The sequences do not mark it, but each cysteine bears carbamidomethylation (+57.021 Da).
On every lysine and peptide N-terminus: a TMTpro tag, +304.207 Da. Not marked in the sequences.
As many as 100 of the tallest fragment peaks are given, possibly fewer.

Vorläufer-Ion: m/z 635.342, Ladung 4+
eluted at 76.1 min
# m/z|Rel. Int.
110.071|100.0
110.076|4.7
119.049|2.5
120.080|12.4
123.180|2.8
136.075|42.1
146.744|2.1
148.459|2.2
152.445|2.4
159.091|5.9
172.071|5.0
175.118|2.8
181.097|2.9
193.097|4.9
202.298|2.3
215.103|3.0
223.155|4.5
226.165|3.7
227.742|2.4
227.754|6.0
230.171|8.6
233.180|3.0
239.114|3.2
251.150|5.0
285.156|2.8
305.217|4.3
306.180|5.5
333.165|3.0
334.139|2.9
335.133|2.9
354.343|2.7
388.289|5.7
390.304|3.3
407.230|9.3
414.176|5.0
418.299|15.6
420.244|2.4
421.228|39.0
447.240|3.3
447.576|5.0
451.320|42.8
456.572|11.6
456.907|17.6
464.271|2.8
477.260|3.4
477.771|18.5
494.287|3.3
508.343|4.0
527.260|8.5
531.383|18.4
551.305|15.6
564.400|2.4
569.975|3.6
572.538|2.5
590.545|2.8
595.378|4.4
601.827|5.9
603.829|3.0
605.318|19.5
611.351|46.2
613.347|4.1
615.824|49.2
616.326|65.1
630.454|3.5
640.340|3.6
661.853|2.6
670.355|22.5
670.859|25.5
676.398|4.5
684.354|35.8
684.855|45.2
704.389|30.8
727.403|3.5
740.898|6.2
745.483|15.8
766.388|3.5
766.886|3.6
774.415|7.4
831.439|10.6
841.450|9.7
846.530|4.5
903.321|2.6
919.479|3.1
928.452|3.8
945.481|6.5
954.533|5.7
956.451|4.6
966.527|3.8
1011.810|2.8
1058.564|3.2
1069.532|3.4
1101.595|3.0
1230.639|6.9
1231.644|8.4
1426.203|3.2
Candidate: DGQVHLFEHILNGYCK
Estimated confidence: 99%
Alternative assignments: none in contention
Modifications: only the fixed ones; Elemental formula: C102[13C]14H178N26[15N]4O31S; Monoisotopic mass: 2537.3346 Da; Explained intensity: 72%; Cleavages seen: 15 of 15; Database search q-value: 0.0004; Protein: WD repeat-containing protein 43 (WDR43, Q15061); Neutral mass: 2537.339 Da
Assignments: 110.07 (Imm-H), 120.08 (Imm-F), 136.08 (Imm-Y), 172.07 (int. NG), 223.16 (int. HL-CO), 226.17 (y1++), 251.15 (int. HL), 285.16 (int. GQV), 305.22 (tag ion), 306.18 (y2++), 335.13 (int. NGY), 414.18 (int. FEH), 420.24 (b1), 421.23 (b5++), 451.32 (y1), 456.57 (b9+++), 456.91 (b9+++ M+1), 477.26 (b2), 477.77 (b6++), 527.26 (int. HLFE), 551.31 (b7++), 569.98 (b12+++), 605.32 (b3), 611.35 (y2), 615.82 (b8++), 616.33 (b8++ M+1), 676.40 (a4), 684.35 (b9++), 684.86 (b9++ M+1), 704.39 (b4), 740.90 (b10++), 774.42 (y3), 831.44 (y4), 841.45 (b5), 928.45 (y5-NH3), 945.48 (y5), 954.53 (b6), 1058.56 (y6), 1101.60 (b7), 1230.64 (b8), 1231.64 (b8 M+1)

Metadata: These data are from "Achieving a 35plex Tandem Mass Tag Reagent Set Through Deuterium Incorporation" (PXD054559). The origin of the sample is Homo sapiens. Conditions of this sample: material: cells. The digesting enzyme was trypsin. Fragmentation used: HCD.